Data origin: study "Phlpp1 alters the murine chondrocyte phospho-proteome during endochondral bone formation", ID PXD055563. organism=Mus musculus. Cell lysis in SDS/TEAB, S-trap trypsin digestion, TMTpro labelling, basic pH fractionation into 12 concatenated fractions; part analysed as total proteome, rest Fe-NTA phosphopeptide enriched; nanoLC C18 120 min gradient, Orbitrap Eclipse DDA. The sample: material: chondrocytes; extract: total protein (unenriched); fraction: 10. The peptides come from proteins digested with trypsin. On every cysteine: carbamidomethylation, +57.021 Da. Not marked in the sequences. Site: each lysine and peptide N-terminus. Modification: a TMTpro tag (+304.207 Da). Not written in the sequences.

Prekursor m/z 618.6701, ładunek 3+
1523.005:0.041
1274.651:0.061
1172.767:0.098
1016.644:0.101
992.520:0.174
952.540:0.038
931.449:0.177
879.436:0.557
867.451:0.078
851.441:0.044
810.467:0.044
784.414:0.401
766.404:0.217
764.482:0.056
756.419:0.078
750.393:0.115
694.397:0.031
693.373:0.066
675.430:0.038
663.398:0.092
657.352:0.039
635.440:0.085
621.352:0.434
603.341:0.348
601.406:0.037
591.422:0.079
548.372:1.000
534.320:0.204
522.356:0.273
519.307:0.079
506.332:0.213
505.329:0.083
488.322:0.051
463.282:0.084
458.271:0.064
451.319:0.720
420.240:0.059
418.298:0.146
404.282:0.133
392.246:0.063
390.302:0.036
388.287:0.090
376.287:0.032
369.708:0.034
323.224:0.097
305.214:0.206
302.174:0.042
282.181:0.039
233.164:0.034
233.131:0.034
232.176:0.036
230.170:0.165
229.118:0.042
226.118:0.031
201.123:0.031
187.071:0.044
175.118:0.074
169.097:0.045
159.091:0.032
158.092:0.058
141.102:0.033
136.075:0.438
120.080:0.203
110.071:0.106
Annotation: 451.32 (y(1) +K), 548.37 (y(2) +P), 663.40 (y(3) +D), 810.47 (y(4) +F), 392.25 (b(1) +S), 463.28 (b(2) +A), 534.32 (b(3) +A), 621.35 (b(4) +S), 784.41 (b(5) +Y), 931.45 (b(6) +M(+15.99)), 603.34 (b(4)-18), 766.40 (b(5)-18), 867.45 (b(6)-64), 756.42 (a(5)), 120.08 (imm(F)), 136.08 (imm(Y)), 305.21 (cleaved tag)
Ranked matches: {"SAASYM(+15.99)LFDPK": "99%"}
Modified residues: oxidation on M6; Chemical formula: C72[13C]14H134N14[15N]4O24S; Intensity explained: 55%; Source protein: Endoplasmic reticulum protein SC65 (P3h4, Q8K2B0); Protein positions: 321-331; Taxon: Mus musculus; Neutral mass: 1852.988 Da
Probable co-eluting peptide: VDSSGEIVELAK (3+), giving 519.31 (b(2)), 522.36 (y(2)), 635.44 (y(3)), 693.37 (b(4)), 750.39 (b(5)), 764.48 (y(4)), 879.44 (b(6)), 992.52 (b(7))